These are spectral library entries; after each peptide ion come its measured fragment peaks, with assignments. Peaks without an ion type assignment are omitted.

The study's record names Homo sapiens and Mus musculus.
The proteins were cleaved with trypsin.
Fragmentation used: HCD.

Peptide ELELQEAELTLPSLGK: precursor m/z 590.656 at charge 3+
129.102	30	y1-H2O+
130.086	11	y1-NH3+
143.118	41	int LG-CO
147.113	21	y1+
167.082	7	int PS-H2O
171.113	22	int LG
173.092	7	int EA-CO
173.128	13	int SL-CO
183.112	7	int SL-H2O
185.092	9	int PS
186.126	7	y2-H2O+
201.087	9	int EA
201.123	10	int SL
204.134	10	y2+
215.139	25	a2+
225.124	10	b2-H2O+
242.150	8	y5-H2O++
243.135	16	b2+
251.154	12	y5++
258.110	13	int QE
258.145	6	int SLG
317.219	9	y3+
354.164	11	b3-H2O+
371.189	12	int ELQ
372.178	13	b3+
404.249	7	y4+
467.253	9	b4-H2O+
501.302	100	y5+
613.314	7	b5+
614.393	22	y6+
715.440	40	y7+
724.357	9	b6-H2O+
742.367	10	b6+
813.396	12	b7+
828.517	14	y8+
942.446	17	b8+
957.555	7	y9+
Conf.: firm

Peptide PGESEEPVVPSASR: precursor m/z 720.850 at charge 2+
112.086	22	immonium R-NH3
175.119	57	y1+
245.126	16	y2-NH3+
284.124	19	b3+
517.271	31	y5+
629.235	21	b6+
711.849	14	precursor-H2O++
812.464	100	y8+
941.505	29	y9+
1070.553	18	y10+
1157.590	22	y11+
1343.651	19	y13+
Conf.: firm